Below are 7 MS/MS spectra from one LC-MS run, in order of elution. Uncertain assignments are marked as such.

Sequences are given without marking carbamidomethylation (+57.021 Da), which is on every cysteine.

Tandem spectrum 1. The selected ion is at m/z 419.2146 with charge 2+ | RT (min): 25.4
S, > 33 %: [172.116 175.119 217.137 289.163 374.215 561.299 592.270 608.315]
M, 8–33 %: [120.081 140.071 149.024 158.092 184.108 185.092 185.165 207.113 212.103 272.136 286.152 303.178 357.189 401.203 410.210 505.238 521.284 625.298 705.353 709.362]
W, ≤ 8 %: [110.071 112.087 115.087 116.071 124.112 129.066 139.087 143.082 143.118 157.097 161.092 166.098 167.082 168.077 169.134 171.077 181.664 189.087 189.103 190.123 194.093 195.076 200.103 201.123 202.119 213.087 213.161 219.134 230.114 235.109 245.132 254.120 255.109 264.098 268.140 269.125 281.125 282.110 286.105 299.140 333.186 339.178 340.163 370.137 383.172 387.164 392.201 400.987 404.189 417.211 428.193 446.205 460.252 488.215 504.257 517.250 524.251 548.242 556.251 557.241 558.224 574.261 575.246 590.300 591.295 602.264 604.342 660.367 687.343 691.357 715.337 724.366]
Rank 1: QTSFAQR, secure, 99%
Intensity explained: 29% | Organism: Mycobacterium tuberculosis
Assigned peaks:
  112.09 imm. R-NH3
  120.08 imm. F
  158.09 y1-NH3
  175.12 y1
  202.12 a2
  212.10 b2-H2O
  213.09 b2-NH3
  230.11 b2
  286.15 y2-NH3
  303.18 y2
  357.19 y3-NH3
  374.22 y3
  410.21 p-H2O++
  446.21 b4-H2O
  504.26 y4-NH3
  521.28 y4
  590.30 y5-H2O
  591.30 y5-NH3
  608.32 y5
  691.36 y6-H2O
  709.36 y6
Another precursor seems to contribute: MLSTDNR [z=2] - b2 245.13, y2 289.16, y3 404.19, y4 505.24, b5 548.24, y5 592.27, y6 705.35

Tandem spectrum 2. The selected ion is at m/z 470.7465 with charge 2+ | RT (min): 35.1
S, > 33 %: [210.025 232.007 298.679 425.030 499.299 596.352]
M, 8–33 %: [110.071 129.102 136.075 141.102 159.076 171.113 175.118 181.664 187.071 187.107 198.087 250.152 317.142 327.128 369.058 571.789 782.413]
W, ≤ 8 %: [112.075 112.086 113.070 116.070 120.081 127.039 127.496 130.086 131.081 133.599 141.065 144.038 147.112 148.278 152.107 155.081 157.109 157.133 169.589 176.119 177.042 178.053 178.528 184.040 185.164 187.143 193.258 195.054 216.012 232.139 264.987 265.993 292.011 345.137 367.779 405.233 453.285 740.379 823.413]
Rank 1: GTGEPPGIGR, favoured, 65% / GTGEPPGLGR, outside chance, 35%
Mass alone cannot separate the I and L versions.
Assigned peaks for the first candidate:
  112.09 imm. R-NH3
  131.08 a2
  141.07 b2-H2O
  157.11 y1-H2O
  159.08 b2
  175.12 y1
  198.09 b3-H2O
  232.14 y2
  250.15 y5++
  298.68 y6++
  317.14 a4
  327.13 b4-H2O
  345.14 b4
  499.30 y5
  596.35 y6
  782.41 y8

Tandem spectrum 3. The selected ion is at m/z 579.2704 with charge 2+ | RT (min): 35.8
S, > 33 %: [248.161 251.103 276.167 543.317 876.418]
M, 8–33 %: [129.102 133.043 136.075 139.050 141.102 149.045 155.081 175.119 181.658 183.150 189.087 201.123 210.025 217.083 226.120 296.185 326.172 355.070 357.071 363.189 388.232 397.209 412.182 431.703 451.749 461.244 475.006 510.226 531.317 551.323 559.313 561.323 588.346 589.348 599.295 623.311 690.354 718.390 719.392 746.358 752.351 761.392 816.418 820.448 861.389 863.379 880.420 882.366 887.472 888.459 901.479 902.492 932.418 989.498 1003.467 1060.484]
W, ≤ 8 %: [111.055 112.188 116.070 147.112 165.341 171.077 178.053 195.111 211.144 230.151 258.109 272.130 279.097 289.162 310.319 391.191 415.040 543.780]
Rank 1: PGAADFAHDTR, probable, 90%
Intensity explained: 21%
Assigned peaks:
  155.08 b2
  175.12 y1
  226.12 b3
  258.11 int(AAD)
  276.17 y2
  391.19 y3
  412.18 b5
  599.30 y5
  746.36 y6
  861.39 y7
  882.37 b9
  932.42 y8
  1003.47 y9
  1060.48 y10

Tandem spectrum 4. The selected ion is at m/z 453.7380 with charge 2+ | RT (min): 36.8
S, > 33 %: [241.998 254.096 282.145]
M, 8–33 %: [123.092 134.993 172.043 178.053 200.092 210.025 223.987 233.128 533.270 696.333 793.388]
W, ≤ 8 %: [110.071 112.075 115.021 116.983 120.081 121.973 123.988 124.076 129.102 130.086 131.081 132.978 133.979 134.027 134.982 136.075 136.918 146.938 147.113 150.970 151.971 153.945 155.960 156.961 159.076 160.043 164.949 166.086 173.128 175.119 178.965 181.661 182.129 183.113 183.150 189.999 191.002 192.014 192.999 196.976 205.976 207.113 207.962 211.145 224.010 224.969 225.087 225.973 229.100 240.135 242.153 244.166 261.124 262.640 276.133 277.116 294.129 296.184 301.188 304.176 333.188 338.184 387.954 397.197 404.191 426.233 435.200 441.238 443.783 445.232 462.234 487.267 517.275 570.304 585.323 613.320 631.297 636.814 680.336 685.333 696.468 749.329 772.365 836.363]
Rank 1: IPYAEASR, probable, 90%
Intensity explained: 13% | Organism: Mycobacterium tuberculosis
Assigned peaks:
  136.08 imm. Y
  175.12 y1
  183.15 a2
  211.15 b2
  333.19 y3
  397.20 y7++
  462.23 y4
  533.27 y5
  696.33 y6
  793.39 y7
Another precursor seems to contribute: ASDM[Oxidation]WGPK [z=2] - y1 147.11, b2 159.08, y2 244.17, y3 301.19, y4 487.27, y6 749.33, y7 836.36

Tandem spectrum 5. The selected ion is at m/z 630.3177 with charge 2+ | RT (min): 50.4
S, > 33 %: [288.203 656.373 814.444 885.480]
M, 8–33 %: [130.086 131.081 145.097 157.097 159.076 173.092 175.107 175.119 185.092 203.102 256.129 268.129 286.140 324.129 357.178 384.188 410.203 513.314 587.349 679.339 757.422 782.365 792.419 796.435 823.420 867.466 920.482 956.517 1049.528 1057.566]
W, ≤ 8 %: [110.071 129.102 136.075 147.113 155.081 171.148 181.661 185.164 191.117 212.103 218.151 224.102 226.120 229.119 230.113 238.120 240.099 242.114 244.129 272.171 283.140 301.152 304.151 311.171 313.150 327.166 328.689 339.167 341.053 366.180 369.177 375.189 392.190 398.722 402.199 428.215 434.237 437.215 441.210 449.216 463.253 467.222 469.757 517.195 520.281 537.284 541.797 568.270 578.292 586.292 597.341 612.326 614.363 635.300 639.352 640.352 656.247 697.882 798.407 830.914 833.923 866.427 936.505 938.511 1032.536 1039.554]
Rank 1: ADHLIEAYEAK, probable, 90%
Intensity explained: 10% | Organism: Mycobacterium tuberculosis
Assigned peaks:
  110.07 imm. H
  129.10 y1-H2O
  130.09 y1-NH3
  136.08 imm. Y
  147.11 y1
  159.08 a2
  218.15 y2
  324.13 b3
  437.22 b4
  537.28 y9++
  679.34 b6
  823.42 y7
  936.51 y8
Another precursor seems to contribute: TTTAAGTPGVDLR [z=2] - y1 175.12, b2 203.10, y2 288.20, b3 304.15, b4 375.19, y6 656.37, y7 757.42, y8 814.44, y9 885.48, y10 956.52, y11 1057.57

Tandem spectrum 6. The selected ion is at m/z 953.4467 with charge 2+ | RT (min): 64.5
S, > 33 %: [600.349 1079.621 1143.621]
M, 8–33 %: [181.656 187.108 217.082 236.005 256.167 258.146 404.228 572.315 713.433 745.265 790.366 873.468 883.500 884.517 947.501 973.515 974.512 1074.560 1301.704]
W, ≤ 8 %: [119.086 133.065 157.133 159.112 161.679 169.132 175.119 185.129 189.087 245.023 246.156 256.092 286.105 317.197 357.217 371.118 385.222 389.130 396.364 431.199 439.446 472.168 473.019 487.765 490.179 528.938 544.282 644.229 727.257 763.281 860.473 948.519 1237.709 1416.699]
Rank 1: SESADDGTPVSM[Oxidation]IPVSAAR, secure, 99%
Intensity explained: 66% | Organism: Mycobacterium tuberculosis
Assigned peaks:
  159.11 int(VS-CO)
  175.12 y1
  187.11 int(VS)
  189.09 a2
  217.08 b2
  246.16 y2
  258.15 int(VSA)
  286.11 b3-H2O
  317.20 y3
  389.13 int(SADD)
  404.23 y4
  431.20 int(PVSM[Oxidation])
  472.17 b5-H2O
  490.18 b5
  544.28 int(PVSM[Oxidation]I)
  572.32 y11++
  600.35 y6
  644.23 b7-H2O
  713.43 y7
  745.27 b8-H2O
  763.28 b8
  860.47 y8
  883.50 y9-CH4SO
  947.50 y9
  1079.62 y11-CH4SO
  1143.62 y11
  1301.70 y13
  1416.70 y14

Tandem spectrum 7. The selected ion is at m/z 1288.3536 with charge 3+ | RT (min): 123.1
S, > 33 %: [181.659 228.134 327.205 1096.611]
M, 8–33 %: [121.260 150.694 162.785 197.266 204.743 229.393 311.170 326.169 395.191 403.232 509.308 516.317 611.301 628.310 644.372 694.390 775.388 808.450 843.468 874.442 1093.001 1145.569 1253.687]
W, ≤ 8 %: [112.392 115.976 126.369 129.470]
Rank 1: VQVLPDLSIPGYPNVFVVGDMAAVEGVPGVAQGAIQGAK, uncertain, 60%
Assigned peaks:
  228.13 b2
  311.17 int(PNV)
  326.17 int(LPD)
  327.21 b3
  403.23 y4
  516.32 y5
  628.31 int(PGYPNV)
  644.37 y7
  843.47 y9
  1096.61 y12

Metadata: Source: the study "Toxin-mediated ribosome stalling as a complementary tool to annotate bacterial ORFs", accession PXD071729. The specimen is from Mycobacterium tuberculosis H37Rv. Cultures induced with anhydrotetracycline 36 h, labelled with azidohomoalanine 12 h; newly synthesized proteins captured on alkyne click-chemistry resin, on-column trypsin digestion; label-free LC-MS/MS on Orbitrap Eclipse. Protease for the digest: trypsin. Spectra were acquired on Orbitrap Eclipse.